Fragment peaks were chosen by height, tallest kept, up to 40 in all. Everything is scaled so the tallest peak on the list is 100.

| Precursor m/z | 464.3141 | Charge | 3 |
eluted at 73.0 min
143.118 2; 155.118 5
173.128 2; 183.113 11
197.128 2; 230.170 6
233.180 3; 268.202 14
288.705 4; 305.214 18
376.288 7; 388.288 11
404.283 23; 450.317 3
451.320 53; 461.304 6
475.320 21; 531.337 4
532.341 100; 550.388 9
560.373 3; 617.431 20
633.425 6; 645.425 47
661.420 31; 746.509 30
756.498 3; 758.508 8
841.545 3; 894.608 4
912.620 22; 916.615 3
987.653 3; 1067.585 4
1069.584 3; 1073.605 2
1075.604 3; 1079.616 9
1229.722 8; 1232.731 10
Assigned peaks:
* 451.320 = y1
* 550.388 = y2
* 633.425 = y3
* 746.509 = y4
* 916.615 = y6
* 987.653 = y7
* 404.283 = b1
* 475.320 = b2
* 532.341 = b3
* 645.425 = b4
* 758.508 = b5
* 841.545 = b6
* 376.288 = a1
* 617.431 = a4
* 155.118 = int T(-h2o)V-CO
* 183.113 = int T(-h2o)V
* 197.128 = int LT(-h2o)
* 305.214 = intact tag
Best hit: (tmtpro)-VAGILT(-h2o)VK(tmtpro) - highly likely, 90%
Modifications: a TMTpro tag on the N-terminus, dehydration on T6 and a TMTpro tag on K8
Monoisotopic mass: 1389.9205 Da
From protein: Aconitate hydratase, mitochondrial (Aco2, Q9ER34)
Residues: 251-258
Observed mass: 1389.920 Da
Order not shown by the fragments: none

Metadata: This sample is of Rattus norvegicus origin. Sample conditions: material: hippocampus; time: young adult (8 weeks old at start); tmt mix: ethanol gavage and water gavage rats; fraction: 22. Digestion enzyme: trypsin. Spectrometer: Q Exactive HF.